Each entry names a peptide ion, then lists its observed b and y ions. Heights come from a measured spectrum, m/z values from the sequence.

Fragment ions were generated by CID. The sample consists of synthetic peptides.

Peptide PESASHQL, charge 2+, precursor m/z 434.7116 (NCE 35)
227.103[423] b2
242.629[174] y4²⁺
260.160[87] y2
305.135[33] b6²⁺
314.135[206] b3
321.664[22] y6²⁺
369.164[945] b7²⁺
385.172[33] b4
386.185[11] y7²⁺
397.219[87] y3
472.204[22] b5
484.251[109] y4
555.289[98] y5
609.263[250] b6
642.321[999] y6
737.321[33] b7
771.363[130] y7

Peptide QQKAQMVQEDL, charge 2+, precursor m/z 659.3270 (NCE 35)
247.129[90] y2
358.181[90] b6²⁺
376.171[130] y3
385.219[60] b3
456.257[30] b4
471.745[20] b8²⁺
504.230[330] y4
531.268[30] y9²⁺
536.266[160] b9²⁺
584.315[330] b5
593.780[999] b10²⁺
595.298[60] y10²⁺
603.298[230] y5
715.356[60] b6
734.339[20] y6
814.424[200] b7
933.435[290] y8
942.483[180] b8
1071.525[100] b9
1186.552[70] b10

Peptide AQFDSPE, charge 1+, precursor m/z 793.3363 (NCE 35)
245.113[80] y2
332.145[60] y3
347.171[60] b3
447.172[30] y4
462.198[40] b4
549.230[999] b5
594.241[140] y5
646.283[30] b6

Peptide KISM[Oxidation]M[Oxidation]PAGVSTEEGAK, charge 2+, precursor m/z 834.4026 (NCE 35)
404.214[67] y4
713.813[133] y14²⁺
721.336[333] y7
761.350[133] b15²⁺
770.355[999] y15²⁺
877.426[200] y9
947.469[133] b9
1045.516[666] y11
1192.551[133] y12
1264.591[67] b12
1393.634[133] b13
1426.619[67] y14
1521.692[67] b15

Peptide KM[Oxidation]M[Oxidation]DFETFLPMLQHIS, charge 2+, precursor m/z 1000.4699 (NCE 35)
356.193[67] y3
484.251[40] y4
538.200[67] b4
543.294[27] y9²⁺
597.336[53] y5
636.786[13] b10²⁺
685.268[40] b5
702.306[27] b11²⁺
728.376[53] y6
731.874[27] y12²⁺
758.848[27] b12²⁺
789.387[27] y13²⁺
814.311[107] b6
822.877[40] b13²⁺
825.429[999] y7
891.407[506] b14²⁺
915.359[67] b7
936.422[413] y15²⁺
938.513[493] y8
947.949[999] b15²⁺
1062.427[146] b8
1085.581[120] y9
1175.511[666] b9
1186.629[186] y10
1272.564[27] b10
1315.672[93] y11
1403.604[53] b11
1462.740[146] y12
1516.688[120] b12
1577.767[27] y13
1644.747[186] b13
1724.802[40] y14

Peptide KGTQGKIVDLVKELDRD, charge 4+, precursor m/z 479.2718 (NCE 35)
186.124[20] b2
290.146[100] y2
292.159[20] y7³⁺
357.219[20] b7²⁺
388.201[250] y6²⁺
401.219[10] y10³⁺
405.173[80] y3
406.753[20] b8²⁺
415.230[10] b4
437.735[50] y7²⁺
438.914[50] y11³⁺
464.267[140] b9²⁺
466.277[50] b13³⁺
472.251[20] b5
494.277[310] y8²⁺
500.619[20] y13³⁺
503.971[30] b14³⁺
518.257[150] y4
520.809[60] b10²⁺
542.314[60] b15³⁺
543.305[30] y14³⁺
551.791[180] y9²⁺
570.343[50] b11²⁺
576.988[40] y15³⁺
595.995[999] y16³⁺
600.346[60] b6
601.325[200] y10²⁺
634.390[40] b12²⁺
647.299[320] y5
657.867[230] y11²⁺
713.430[10] b7
750.425[30] y13²⁺
775.394[100] y6
812.499[10] b8

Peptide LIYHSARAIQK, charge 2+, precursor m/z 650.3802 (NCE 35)
227.175[70] b2
275.171[90] y2
388.255[60] y3
390.239[30] b3
421.238[30] b7²⁺
455.764[430] y8²⁺
456.756[120] b8²⁺
459.293[70] y4
513.298[110] b9²⁺
527.298[130] b4
537.296[999] y9²⁺
577.327[719] b10²⁺
593.838[160] y10²⁺
614.330[110] b5
615.394[130] y5
685.367[40] b6
686.431[200] y6
773.463[629] y7
841.468[80] b7
910.522[320] y8
912.505[90] b8
1025.589[500] b9
1073.585[210] y9
1153.648[180] b10

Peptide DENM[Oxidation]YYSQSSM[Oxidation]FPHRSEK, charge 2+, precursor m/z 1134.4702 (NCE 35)
753.400[500] y6
900.469[200] y7
996.896[100] b16²⁺
1012.435[400] y16²⁺
1061.417[699] b17²⁺
1076.957[999] y17²⁺
1221.568[200] y10
1436.659[300] y12

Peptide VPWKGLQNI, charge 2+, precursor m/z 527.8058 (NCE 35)
197.128[30] b2
246.145[50] y2
374.203[20] y3
383.208[30] b3
429.745[40] y7²⁺
462.259[90] b8²⁺
478.272[999] y8²⁺
487.287[10] y4
511.303[70] b4
672.404[40] y6
681.408[40] b6
809.467[120] b7
858.483[150] y7
923.510[20] b8
955.536[30] y8

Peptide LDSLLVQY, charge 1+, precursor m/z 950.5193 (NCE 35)
310.140[30] y2
316.150[50] b3
409.208[110] y3
429.234[150] b4
522.292[90] y4
542.318[260] b5
635.376[50] y5
641.387[999] b6
722.408[40] y6
769.445[919] b7

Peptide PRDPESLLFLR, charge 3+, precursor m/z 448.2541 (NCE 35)
175.119[20] y1
218.139[30] y3²⁺
233.624[20] b4²⁺
254.161[20] b2
274.681[170] y4²⁺
288.203[140] y2
298.145[210] b5²⁺
331.223[80] y5²⁺
341.661[130] b6²⁺
369.188[80] b3
374.739[180] y6²⁺
398.203[490] b7²⁺
435.271[999] y3
454.745[30] b8²⁺
487.787[50] y8²⁺
528.280[70] b9²⁺
548.355[739] y4
584.822[30] b10²⁺
595.283[230] b5
661.440[60] y5
682.315[170] b6
748.472[80] y6
795.400[250] b7
908.484[20] b8

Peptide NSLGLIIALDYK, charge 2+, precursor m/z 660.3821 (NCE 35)
202.082[73] b2
310.176[244] y2
315.166[292] b3
372.188[122] b4
425.203[560] y3
474.792[49] y8²⁺
485.272[292] b5
503.303[49] y9²⁺
538.287[707] y4
559.845[146] y10²⁺
598.356[463] b6
603.361[146] y11²⁺
609.324[804] y5
711.440[268] b7
722.408[950] y6
782.477[366] b8
835.492[901] y7
895.561[390] b9
948.576[219] y8
1005.598[999] y9
1010.588[292] b10
1118.682[341] y10
1173.651[97] b11